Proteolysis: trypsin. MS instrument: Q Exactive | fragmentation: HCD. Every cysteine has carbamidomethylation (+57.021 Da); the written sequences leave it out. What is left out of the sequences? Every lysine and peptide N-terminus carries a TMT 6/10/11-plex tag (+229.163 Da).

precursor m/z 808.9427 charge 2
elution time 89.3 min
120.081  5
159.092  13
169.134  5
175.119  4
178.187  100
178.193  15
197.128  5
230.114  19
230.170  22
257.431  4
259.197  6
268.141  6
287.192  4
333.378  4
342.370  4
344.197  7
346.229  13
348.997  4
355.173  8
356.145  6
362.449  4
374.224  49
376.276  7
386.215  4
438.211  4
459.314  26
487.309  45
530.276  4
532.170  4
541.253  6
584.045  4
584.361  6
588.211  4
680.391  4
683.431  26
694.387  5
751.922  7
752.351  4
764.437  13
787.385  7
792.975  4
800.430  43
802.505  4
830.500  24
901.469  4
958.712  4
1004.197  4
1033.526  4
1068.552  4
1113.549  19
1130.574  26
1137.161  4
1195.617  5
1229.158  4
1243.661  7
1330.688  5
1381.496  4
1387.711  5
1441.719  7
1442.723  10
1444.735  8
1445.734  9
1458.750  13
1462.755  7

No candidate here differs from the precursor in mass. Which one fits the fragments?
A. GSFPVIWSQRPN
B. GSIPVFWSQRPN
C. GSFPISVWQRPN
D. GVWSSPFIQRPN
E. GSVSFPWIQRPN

B
Ion matches (b and y): 9 for A, 14 for B, 7 for C, 5 for D and 7 for E.

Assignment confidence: almost certain, 99%
Marked peaks: {"F immonium": 120.081, "W immonium": 159.092, "internal-PV-28": 169.134, "internal-PV": 197.128, "y2": 230.114, "cleaved tag": 230.170, "a1": 259.197, "b1": 287.192, "internal-PVF": 344.197, "a2": 346.229, "b2": 374.224, "y3": 386.215, "a3": 459.314, "b3": 487.309, "internal-PVFW": 530.276, "b4": 584.361, "b5": 683.431, "b10(2+)": 694.387, "y6": 787.385, "p-17(2+)": 800.430, "a6": 802.505, "b6": 830.500, "y8": 1033.526, "y9-17": 1113.549, "y9": 1130.574, "y10": 1243.661, "y11": 1330.688}